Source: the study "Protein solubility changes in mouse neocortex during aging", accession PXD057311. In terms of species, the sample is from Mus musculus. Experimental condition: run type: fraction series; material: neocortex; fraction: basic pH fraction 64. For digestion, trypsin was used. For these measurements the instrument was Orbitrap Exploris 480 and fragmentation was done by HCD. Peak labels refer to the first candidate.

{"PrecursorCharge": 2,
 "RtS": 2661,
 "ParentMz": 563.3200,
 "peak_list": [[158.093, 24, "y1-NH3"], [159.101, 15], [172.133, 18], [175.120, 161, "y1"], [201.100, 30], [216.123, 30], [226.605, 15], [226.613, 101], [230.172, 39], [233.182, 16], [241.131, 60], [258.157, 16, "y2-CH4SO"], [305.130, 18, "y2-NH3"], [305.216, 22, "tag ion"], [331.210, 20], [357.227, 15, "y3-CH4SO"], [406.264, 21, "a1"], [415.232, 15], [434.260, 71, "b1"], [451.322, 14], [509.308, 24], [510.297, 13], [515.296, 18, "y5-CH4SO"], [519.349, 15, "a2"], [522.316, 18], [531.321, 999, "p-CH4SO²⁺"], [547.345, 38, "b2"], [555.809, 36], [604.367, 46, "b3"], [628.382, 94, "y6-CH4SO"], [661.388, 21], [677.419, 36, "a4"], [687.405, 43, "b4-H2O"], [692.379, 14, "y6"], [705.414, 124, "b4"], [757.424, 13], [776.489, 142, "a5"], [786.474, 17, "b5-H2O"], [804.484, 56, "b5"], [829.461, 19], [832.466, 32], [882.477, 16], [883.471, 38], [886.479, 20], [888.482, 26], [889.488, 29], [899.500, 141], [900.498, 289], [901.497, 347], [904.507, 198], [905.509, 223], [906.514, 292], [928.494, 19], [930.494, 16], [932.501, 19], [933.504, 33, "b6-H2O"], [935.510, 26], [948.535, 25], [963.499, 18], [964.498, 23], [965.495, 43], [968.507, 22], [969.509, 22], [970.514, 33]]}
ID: [TMTpro]-ELGTVM[Oxidation]R
Estimated probability: 99%
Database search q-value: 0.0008
Neutral mass: 1124.625 Da
Order taken from the database: none